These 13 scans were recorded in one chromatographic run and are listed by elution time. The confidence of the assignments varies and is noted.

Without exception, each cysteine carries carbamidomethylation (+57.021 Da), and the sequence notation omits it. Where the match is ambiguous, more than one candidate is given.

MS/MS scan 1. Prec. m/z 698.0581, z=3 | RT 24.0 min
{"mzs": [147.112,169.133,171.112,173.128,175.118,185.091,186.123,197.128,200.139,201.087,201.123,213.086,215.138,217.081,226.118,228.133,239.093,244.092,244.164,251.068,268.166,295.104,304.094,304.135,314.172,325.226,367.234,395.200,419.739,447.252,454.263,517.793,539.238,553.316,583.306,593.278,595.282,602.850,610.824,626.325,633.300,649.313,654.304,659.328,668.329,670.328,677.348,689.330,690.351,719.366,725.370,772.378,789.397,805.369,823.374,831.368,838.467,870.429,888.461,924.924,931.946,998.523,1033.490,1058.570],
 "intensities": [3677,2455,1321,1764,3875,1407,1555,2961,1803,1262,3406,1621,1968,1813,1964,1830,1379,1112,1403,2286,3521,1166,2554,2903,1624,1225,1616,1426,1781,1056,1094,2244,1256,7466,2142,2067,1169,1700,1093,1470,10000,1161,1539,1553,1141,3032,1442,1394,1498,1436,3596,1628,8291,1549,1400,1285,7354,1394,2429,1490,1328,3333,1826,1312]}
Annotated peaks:
mz,ion
593.278,y5
789.397,y7 +PV
395.200,y7^2+
888.461,y8 +V
1058.570,y10 +AV
725.370,b6
838.467,b7 +I
419.739,b7^2+
517.793,b9^2+ +PV
553.316,b10^2+ +A
602.850,b11^2+ +V
772.378,y7-NH3
268.166,int. PVA
367.234,int. PVAV
454.263,int. PVKE
583.306,int. PVKEE
Ranking:
* VLHHTHIPVAVVPVKEEST | fairly confident
Modifications: none
Precursor mass error: +2.3 ppm
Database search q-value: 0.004

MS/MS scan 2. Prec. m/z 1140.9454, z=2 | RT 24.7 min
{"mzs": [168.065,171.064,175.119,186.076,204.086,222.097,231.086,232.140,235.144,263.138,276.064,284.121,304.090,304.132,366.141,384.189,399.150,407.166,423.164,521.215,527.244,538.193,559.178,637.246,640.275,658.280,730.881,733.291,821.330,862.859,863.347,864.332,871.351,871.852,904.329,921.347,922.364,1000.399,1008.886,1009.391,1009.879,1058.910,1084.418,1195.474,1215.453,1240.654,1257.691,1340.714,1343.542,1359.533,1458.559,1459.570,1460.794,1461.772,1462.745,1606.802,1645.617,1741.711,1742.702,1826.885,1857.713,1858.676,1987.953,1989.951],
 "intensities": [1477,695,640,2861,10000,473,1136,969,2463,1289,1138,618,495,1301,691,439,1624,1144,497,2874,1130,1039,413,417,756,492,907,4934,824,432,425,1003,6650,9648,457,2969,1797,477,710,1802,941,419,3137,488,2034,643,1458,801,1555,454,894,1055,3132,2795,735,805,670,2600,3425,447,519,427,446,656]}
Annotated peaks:
mz,ion
175.119,y1 +R
232.140,y2 +G
521.215,y4 +CE
733.291,y6 +PD
864.332,y7 +M
921.347,y8 +G
1084.418,y9 +Y
1215.453,y10 +M
1343.542,y11 +K
1458.559,y12 +D
1741.711,y15 +PGE
871.351,y15^2+
1008.886,y17^2+ +CD
263.138,b2 +YV
423.164,b3 +C
538.193,b4 +D
1195.474,b10
904.329,y8-NH3
235.144,a2
399.150,int. DPGE
527.244,int. PGEDK
559.178,int. PDCEG
871.852,y15^2+ isotope
1009.391,y17^2+ isotope
1459.570,y12 isotope
1742.702,y15 isotope
Ranking:
* YVCDPGEDKMYGMPDCEGR with an M+2 precursor | confident
Modifications: only the fixed ones
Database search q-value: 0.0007
From protein: P-type domain-containing protein (PMEA_00008508, A0AAU9WMZ0)

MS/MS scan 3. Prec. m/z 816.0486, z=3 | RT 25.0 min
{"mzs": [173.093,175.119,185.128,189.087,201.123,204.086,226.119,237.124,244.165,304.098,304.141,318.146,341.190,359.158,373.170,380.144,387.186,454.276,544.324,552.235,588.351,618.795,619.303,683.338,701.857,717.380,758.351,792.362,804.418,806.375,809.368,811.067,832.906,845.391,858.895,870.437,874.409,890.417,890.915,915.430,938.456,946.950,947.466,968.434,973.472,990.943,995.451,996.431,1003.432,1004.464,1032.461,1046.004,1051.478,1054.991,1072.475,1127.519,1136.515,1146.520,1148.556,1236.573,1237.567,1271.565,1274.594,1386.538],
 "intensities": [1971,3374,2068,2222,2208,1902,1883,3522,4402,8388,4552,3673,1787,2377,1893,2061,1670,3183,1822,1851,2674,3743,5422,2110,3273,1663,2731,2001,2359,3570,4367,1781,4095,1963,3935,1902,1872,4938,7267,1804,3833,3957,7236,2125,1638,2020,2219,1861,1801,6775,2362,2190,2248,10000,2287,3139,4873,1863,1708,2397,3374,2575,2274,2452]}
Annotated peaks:
mz,ion
341.190,y3 +GHK
454.276,y4 +L
1274.594,y10
701.857,y11^2+ +K
832.906,y13^2+ +FD
890.417,y14^2+ +D
946.950,y15^2+ +I
1004.464,y16^2+ +D
1054.991,y17^2+ +T
1136.515,y18^2+ +Y
173.093,b2 +AT
552.235,b5 +YTD
874.409,b14^2+
938.456,y15-NH3^2+
995.451,y16-H2O^2+
1046.004,y17-H2O^2+
1127.519,y18-H2O^2+
318.146,b3-H2O
1072.475,b18-NH3^2+
809.368,precursor-H2O^3+
373.170,int. DKE
380.144,int. YTD
387.186,int. KEE
890.915,y14^2+ isotope
Ranking:
* ATYTDIDFDKEEYRQDLGHK with an M+2 precursor | confident
Modifications: none
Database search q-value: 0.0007

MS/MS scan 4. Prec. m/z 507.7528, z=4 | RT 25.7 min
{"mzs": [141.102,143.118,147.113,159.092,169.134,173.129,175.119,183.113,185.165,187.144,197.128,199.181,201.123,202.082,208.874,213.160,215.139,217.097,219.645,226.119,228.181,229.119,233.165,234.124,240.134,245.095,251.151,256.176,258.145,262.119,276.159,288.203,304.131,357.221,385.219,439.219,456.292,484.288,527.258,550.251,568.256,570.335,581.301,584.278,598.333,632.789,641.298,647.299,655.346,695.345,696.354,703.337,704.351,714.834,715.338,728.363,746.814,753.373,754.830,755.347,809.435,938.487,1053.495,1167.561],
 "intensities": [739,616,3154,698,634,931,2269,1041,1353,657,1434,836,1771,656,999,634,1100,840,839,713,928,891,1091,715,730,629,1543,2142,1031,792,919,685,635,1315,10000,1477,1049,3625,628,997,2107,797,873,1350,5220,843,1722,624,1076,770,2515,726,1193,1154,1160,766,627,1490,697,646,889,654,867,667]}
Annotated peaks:
mz,ion
147.113,y1 +K
276.159,y2 +E
439.219,y3 +Y
568.256,y4 +E
696.354,y5 +K
809.435,y6 +I
938.487,y7 +E
1053.495,y8 +D
527.258,y8^2+
1167.561,y9 +N
584.278,y9^2+
641.298,y10^2+ +N
714.834,y11^2+ +F
256.176,b2 +RV
385.219,b3 +E
484.288,b4 +V
598.333,b5 +N
258.145,y2-H2O
550.251,y4-H2O
632.789,y10-NH3^2+
581.301,b5-NH3
728.363,b6-NH3
228.181,a2
357.221,a3
456.292,a4
570.335,a5
201.123,int. VE-CO
229.119,int. VE
234.124,int. NF-CO
262.119,int. NF
715.338,y11^2+ isotope
Ranking:
* RVEVNFNNDEIKEYEK with an M+2 precursor | confident
Modifications: none
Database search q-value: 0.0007
From protein: Glycerol-3-phosphate dehydrogenase (pdam_00013696, A0A3M6UK65)

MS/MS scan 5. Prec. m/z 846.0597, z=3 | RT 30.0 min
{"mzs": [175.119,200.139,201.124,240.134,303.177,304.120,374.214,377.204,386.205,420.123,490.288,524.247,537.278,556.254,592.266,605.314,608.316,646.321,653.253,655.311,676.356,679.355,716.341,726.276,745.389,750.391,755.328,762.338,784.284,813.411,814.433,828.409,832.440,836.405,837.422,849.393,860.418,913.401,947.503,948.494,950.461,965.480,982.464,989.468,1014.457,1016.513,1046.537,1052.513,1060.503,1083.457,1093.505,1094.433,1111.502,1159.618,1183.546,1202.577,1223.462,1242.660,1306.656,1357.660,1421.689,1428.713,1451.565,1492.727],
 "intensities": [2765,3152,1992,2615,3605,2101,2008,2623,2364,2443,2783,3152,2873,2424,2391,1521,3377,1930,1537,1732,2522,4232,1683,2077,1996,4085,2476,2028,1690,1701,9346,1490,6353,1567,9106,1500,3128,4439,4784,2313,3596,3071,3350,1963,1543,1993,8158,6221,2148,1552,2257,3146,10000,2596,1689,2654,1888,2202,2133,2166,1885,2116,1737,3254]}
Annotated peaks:
mz,ion
175.119,y1 +R
303.177,y2 +Q
374.214,y3 +A
537.278,y4 +Y
608.316,y5 +A
679.355,y6 +A
750.391,y7 +A
837.422,y8 +S
965.480,y9 +Q
1052.513,y10 +S
1183.546,y11 +M
201.124,b2 +SI
524.247,b5 +HDA
849.393,b8 +PPM
655.311,int. PPMTLD
Ranking:
* SIHDAPPMTLDSSMSQSAAAYAQR with an M+1 precursor | confident
Modifications: none
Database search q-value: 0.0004

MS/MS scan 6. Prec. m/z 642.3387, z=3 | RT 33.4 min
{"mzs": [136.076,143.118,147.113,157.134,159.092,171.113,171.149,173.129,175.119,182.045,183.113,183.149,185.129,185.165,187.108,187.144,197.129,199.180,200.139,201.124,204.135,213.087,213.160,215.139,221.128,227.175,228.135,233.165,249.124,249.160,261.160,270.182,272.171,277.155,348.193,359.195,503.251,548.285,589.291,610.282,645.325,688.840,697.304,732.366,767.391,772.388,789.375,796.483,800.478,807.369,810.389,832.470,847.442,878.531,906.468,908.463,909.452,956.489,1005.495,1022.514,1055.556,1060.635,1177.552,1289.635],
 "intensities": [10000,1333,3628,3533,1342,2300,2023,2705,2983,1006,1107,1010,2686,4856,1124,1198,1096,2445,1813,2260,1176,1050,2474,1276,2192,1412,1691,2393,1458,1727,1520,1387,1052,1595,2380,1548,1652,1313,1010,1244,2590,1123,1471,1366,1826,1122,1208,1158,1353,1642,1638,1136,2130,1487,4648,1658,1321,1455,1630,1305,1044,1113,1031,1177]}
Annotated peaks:
mz,ion
147.113,y1 +K
359.195,y3 +PD
906.468,y8
185.129,b2 +AL
348.193,b3 +Y
157.134,a2
548.285,int. PELAH
136.076,imm. Y
Ranking:
* ALYLIATN(+0.98)GTPELAHPDK | tentative

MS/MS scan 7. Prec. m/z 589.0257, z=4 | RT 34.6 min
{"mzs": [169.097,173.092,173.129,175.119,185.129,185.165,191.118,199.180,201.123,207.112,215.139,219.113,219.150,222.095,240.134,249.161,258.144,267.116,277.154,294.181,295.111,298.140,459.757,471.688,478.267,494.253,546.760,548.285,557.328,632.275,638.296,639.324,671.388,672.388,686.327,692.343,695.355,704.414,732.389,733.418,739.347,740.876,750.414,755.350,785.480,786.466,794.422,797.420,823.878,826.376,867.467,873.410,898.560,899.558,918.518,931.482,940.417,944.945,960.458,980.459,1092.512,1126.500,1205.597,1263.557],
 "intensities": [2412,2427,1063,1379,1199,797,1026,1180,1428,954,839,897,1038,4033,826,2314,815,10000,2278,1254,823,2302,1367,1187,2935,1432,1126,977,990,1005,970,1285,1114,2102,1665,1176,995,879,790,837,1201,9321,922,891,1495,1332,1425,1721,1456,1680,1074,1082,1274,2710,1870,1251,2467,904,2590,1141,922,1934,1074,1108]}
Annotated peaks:
mz,ion
294.181,y2 +FK
478.267,y4 +PS
638.296,y5 +C
739.347,y6 +T
826.376,y7 +S
940.417,y8 +N
1126.500,y9 +W
1263.557,y10 +H
755.350,y12^2+ +FV
823.878,y13^2+ +H
944.945,y15^2+ +EL
980.459,y16^2+ +A
686.327,y17^3+ +P
295.111,b2 +MY
277.154,y2-NH3
267.116,a2
298.140,int. PAE
548.285,int. PAELH
695.355,int. PAELHF
Ranking:
* MYPAELHFVHWNSTCPSFK with an M+2 precursor | confident
Modifications: only the fixed ones
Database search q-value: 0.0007
From protein: Carbonic anhydrase (PMEA_00002679, A0AAU9WBN4)

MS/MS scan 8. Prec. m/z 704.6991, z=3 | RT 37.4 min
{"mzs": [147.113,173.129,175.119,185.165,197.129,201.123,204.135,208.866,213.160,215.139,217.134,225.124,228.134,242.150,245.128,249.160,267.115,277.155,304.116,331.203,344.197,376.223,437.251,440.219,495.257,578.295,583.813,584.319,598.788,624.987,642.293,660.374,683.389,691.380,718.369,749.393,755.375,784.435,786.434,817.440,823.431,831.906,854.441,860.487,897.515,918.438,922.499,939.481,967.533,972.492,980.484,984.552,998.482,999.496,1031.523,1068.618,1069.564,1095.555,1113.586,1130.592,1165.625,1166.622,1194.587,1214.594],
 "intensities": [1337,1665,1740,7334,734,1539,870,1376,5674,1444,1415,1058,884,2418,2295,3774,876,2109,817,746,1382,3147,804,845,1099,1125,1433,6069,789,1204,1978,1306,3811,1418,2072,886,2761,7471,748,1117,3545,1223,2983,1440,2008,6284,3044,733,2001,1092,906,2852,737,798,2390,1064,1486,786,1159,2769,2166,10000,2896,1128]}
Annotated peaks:
mz,ion
175.119,y1 +R
437.251,y3 +VY
584.319,y4 +F
683.389,y5 +V
784.435,y6 +T
897.515,y7 +L
984.552,y8 +S
1113.586,y9 +E
967.533,y8-NH3
440.219,b8-H2O^2+
980.484,b9-H2O
598.788,b11-H2O^2+
Ranking:
* KKDYGTGFTESLTVFVYR with an M+1 precursor | fairly confident
Modifications: none
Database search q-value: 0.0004
From protein: F5/8 type C domain-containing protein (PMEA_00001637, A0AAU9WC68)

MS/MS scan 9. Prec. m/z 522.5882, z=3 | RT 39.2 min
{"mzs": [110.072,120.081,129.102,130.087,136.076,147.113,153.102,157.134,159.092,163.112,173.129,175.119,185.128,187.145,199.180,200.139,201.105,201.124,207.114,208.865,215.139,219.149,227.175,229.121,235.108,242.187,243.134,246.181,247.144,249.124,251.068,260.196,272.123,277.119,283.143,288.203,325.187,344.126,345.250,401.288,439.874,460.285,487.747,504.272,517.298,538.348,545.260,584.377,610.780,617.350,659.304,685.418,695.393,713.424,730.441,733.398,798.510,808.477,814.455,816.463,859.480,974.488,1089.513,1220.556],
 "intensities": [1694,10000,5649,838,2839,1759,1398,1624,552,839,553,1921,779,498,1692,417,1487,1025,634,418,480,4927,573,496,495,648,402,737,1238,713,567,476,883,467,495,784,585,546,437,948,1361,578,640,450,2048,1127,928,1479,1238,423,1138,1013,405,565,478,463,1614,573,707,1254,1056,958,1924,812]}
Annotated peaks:
mz,ion
175.119,y1 +R
288.203,y2 +L
401.288,y3 +L
538.348,y4 +H
685.418,y5 +F
814.455,y6 +E
974.488,y7 +C
487.747,y7^2+
1089.513,y8 +D
545.260,y8^2+
1220.556,y9 +M
610.780,y9^2+
659.304,y10^2+ +P
439.874,y10^3+
247.144,b2 +VF
219.149,a2
199.180,int. LL-CO
227.175,int. LL
249.124,int. EF-CO
277.119,int. EF
344.126,int. PMD
110.072,imm. H
120.081,imm. F
Ranking:
* VFPMDCEFHLLR with an M+2 precursor | confident
Modifications: only the fixed ones
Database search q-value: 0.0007
From protein: VWFD domain-containing protein (pdam_00007705, A0A3M6TZU2)

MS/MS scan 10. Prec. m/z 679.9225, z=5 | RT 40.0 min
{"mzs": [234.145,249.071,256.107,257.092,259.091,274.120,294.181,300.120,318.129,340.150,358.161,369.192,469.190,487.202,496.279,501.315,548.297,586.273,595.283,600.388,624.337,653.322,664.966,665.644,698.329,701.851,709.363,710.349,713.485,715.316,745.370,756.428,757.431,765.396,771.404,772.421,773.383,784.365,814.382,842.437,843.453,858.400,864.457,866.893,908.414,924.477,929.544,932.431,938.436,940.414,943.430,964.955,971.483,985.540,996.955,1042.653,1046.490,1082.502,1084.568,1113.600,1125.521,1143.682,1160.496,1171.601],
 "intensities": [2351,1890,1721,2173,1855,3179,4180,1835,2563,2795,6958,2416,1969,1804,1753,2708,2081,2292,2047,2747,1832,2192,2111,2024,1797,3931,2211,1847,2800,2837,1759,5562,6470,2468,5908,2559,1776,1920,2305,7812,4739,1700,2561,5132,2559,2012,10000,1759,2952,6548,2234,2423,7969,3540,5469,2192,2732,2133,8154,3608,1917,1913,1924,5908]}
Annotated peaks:
mz,ion
294.181,y2 +FK
1160.496,y9
866.893,y15^2+
940.414,y16^2+ +M(+15.99)
996.955,y17^2+ +L
664.966,y17^3+
1046.490,y18^2+ +V
1125.521,y20^2+ +SA
784.365,y21^3+ +T
358.161,b3 +DLE
586.273,b5 +VE
715.316,b6 +E
814.382,b7 +V
943.430,b8 +E
908.414,y16-CH4SO^2+
964.955,y17-CH4SO^2+
340.150,b3-H2O
487.202,int. EVEE
Ranking:
* DLEVEEVEVTSAVLM(+15.99)GGAHHLGQYCDKDFK with an M+3 precursor | fairly confident
Modifications: oxidation on M15
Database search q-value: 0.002
From protein: NADH dehydrogenase [ubiquinone] 1 alpha subcomplex subunit 8 (pdam_00008417, A0A3M6TW27)

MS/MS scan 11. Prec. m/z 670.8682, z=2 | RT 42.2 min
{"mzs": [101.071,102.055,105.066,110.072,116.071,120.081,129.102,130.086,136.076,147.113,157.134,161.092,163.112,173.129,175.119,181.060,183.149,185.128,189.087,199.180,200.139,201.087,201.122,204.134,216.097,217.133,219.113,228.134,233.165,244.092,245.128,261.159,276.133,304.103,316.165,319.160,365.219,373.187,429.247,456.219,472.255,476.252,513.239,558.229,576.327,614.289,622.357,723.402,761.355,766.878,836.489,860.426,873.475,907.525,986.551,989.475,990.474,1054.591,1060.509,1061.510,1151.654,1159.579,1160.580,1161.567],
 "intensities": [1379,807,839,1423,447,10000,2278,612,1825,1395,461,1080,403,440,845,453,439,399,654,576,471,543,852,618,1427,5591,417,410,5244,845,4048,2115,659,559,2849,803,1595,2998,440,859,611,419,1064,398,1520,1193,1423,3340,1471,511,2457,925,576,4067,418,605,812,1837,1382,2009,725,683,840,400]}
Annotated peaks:
mz,ion
147.113,y1 +K
365.219,y3 +FA
622.357,y6 +GSI
723.402,y7 +T
836.489,y8 +L
907.525,y9 +A
1054.591,y10 +F
1151.654,y11 +P
576.327,y11^2+
189.087,b2 +TS
129.102,y1-H2O
130.086,y1-NH3
200.139,y2-H2O
201.122,y2-NH3
161.092,a2
316.165,int. PFA
429.247,int. PFAL
120.081,imm. F
Ranking:
* TSPFALTGSIFAK with an M+1 precursor | confident
Modifications: none
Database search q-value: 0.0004

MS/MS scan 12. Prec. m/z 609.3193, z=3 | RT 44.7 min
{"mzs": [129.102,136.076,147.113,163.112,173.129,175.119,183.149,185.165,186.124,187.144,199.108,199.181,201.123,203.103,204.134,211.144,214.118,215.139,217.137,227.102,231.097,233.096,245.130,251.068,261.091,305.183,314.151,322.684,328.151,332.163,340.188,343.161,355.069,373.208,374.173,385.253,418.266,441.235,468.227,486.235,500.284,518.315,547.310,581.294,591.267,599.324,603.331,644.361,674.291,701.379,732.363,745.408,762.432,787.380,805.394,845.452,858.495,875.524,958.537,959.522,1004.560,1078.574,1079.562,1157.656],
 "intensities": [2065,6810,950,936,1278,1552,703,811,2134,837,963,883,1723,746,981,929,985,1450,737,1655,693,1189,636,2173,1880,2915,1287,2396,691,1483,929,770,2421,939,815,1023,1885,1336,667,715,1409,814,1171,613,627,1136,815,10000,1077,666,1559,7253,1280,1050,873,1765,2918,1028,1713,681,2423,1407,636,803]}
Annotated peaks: none made
Ranking: unassigned

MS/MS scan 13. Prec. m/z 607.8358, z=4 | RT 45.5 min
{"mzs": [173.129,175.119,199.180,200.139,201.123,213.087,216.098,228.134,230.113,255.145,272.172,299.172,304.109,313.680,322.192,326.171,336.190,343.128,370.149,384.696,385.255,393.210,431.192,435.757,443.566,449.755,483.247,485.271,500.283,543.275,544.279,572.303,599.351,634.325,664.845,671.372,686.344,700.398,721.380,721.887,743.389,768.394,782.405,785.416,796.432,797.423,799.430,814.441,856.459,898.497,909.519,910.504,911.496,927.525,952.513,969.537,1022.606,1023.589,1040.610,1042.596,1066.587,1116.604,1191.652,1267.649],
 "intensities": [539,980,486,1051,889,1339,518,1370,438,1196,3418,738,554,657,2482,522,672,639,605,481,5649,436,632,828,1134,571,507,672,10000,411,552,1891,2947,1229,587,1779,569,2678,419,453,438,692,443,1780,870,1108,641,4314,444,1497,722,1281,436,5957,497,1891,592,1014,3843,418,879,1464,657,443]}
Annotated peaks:
mz,ion
322.192,y2 +FR
814.441,y15^2+
599.351,b6
1042.596,b11
Ranking:
* ITGDVLLSSGVVAYLGPFTVDFR with an M+2 precursor | tentative

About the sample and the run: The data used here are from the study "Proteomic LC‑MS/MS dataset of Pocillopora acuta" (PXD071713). The specimen is from Pocillopora acuta. Sample conditions: material: whole larvae (pool of 10); time: stage 4 settler. Digested with trypsin. The mass spectrometer used was Q Exactive HF, with HCD as the fragmentation method.